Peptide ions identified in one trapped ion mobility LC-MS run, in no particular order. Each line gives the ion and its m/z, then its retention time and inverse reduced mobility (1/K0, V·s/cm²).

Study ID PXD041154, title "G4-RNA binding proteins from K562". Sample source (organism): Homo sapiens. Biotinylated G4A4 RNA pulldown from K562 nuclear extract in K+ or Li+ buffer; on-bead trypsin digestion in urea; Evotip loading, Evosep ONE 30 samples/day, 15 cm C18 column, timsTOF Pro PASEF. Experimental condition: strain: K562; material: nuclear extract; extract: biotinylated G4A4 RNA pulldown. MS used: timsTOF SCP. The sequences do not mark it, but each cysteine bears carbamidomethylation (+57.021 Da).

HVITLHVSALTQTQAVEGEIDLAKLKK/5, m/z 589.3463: 28.9 min, 1/K0 0.884
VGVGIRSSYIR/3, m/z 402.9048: 17.7 min, 1/K0 0.722
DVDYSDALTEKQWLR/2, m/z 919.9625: 30.4 min, 1/K0 1.134
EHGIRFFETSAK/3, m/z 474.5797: 18.6 min, 1/K0 0.804
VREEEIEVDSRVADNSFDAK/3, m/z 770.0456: 20.5 min, 1/K0 1.029
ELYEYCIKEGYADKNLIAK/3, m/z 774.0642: 24.3 min, 1/K0 1.008
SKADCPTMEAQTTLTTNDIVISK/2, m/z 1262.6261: 25.0 min, 1/K0 1.270
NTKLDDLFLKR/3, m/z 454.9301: 23.5 min, 1/K0 0.742
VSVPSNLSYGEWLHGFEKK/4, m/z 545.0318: 31.6 min, 1/K0 0.781
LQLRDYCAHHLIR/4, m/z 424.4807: 17.5 min, 1/K0 0.737
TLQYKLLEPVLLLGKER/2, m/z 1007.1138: 35.6 min, 1/K0 1.214
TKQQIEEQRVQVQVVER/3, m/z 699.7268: 15.5 min, 1/K0 0.938
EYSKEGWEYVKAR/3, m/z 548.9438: 17.1 min, 1/K0 0.841
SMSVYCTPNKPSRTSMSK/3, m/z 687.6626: 13.2 min, 1/K0 0.867
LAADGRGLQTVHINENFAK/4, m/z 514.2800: 21.3 min, 1/K0 0.840
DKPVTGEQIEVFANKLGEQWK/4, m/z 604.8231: 34.6 min, 1/K0 0.860
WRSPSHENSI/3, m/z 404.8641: 13.5 min, 1/K0 0.696
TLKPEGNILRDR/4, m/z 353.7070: 14.8 min, 1/K0 0.725
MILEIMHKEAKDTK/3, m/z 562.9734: 17.9 min, 1/K0 0.825
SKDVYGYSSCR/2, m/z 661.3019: 12.3 min, 1/K0 0.941